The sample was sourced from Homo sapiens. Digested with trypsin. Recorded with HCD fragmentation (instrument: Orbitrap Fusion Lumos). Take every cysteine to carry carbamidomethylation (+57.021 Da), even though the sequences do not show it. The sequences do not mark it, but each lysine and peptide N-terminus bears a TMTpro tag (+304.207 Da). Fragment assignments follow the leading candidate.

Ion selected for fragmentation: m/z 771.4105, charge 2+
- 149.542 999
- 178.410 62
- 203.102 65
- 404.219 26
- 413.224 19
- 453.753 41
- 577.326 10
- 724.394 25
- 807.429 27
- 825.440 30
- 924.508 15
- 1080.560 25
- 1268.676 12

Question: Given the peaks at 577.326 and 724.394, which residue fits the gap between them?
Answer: The gap is 147.068, which matches phenylalanine (F), residue mass 147.068.

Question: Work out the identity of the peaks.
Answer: 203.10: y2 +PS, 577.33: b3 +ANS, 724.39: b4 +F, 825.44: b5 +T, 924.51: b6 +V, 1268.68: b10, 807.43: b5-H2O, 1080.56: b8-H2O

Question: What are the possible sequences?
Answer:
1. ANSFTVSSVAAPS (prob. 0.99)

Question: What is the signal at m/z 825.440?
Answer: Identity of m/z 825.440: b5 - the first 5 residues (ANSFT), charge 1+.

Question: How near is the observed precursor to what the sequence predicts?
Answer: The expected m/z is 771.4102, making the error +0.4 ppm.